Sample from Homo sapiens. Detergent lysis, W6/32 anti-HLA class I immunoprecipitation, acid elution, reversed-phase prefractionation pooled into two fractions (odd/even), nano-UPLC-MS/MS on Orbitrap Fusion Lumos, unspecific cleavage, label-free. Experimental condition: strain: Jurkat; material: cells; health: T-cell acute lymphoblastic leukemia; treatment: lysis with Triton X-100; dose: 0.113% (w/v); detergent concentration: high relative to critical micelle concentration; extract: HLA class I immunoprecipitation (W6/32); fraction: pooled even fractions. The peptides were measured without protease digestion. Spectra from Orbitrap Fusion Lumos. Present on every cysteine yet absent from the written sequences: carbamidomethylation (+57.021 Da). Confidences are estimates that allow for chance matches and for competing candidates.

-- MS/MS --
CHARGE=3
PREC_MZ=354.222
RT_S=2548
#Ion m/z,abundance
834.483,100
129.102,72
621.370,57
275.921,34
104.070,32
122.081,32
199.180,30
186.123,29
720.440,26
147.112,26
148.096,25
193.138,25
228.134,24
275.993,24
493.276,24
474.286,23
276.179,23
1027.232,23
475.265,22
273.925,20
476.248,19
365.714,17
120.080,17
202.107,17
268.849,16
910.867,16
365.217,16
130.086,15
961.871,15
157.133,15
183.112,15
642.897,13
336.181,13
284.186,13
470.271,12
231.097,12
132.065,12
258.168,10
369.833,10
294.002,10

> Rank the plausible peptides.
#1 IINVKQFAK	near certain

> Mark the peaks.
[(120.08, "immonium F"), (129.10, "y1-H2O"), (130.09, "y1-NH3"), (147.11, "y1"), (183.11, "y3^2+"), (199.18, "a2"), (228.13, "int(IN)"), (276.18, "b5-NH3^2+"), (365.22, "y3"), (470.27, "int(NVKQ)"), (474.29, "y8^2+"), (475.27, "y4-H2O"), (476.25, "y4-NH3"), (493.28, "y4"), (621.37, "y5"), (720.44, "y6"), (834.48, "y7")]